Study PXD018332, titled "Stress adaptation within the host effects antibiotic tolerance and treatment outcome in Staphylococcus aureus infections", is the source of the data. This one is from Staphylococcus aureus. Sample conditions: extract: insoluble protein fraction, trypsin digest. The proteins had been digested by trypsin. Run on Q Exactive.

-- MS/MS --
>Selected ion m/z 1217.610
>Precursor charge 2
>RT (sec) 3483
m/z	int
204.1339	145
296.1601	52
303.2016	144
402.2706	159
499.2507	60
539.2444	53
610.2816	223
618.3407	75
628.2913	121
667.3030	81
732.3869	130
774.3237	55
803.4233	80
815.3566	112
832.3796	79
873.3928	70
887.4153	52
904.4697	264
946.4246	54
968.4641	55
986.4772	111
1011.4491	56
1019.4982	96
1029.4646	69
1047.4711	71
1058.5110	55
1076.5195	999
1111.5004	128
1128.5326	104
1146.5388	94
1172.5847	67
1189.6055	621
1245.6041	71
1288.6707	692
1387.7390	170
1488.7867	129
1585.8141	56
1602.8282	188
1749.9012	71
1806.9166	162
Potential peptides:
- EALENAGFNTVVIGDTANSEVVGK (confident)
PTMs: none
Formula: C104H168N28O39
Calculated monoisotopic mass: 2433.2023 Da
Matched intensity: 90%
Bonds covered: 16 of 23
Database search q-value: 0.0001
Taxon: Staphylococcus aureus
Residues whose order the peaks leave open: E1-A6, S19-E20, G23-K24
Assigned peaks: 204.1339 (y2), 296.1601 (b3-H2O), 303.2016 (y3), 402.2706 (y4), 539.2444 (b5-H2O), 610.2816 (b6-H2O), 618.3407 (y6), 628.2913 (b6), 667.3030 (b7-H2O), 732.3869 (y7), 803.4233 (y8), 815.3566 (b8-NH3), 832.3796 (b8), 904.4697 (y9), 946.4246 (b9), 1019.4982 (y10), 1029.4646 (b10-H2O), 1047.4711 (b10), 1058.5110 (y11-H2O), 1076.5195 (y11), 1128.5326 (b11-H2O), 1146.5388 (b11), 1172.5847 (y12-NH3), 1189.6055 (y12), 1245.6041 (b12), 1288.6707 (y13), 1387.7390 (y14), 1488.7867 (y15), 1585.8141 (y16-NH3), 1602.8282 (y16), 1749.9012 (y17), 1806.9166 (y18)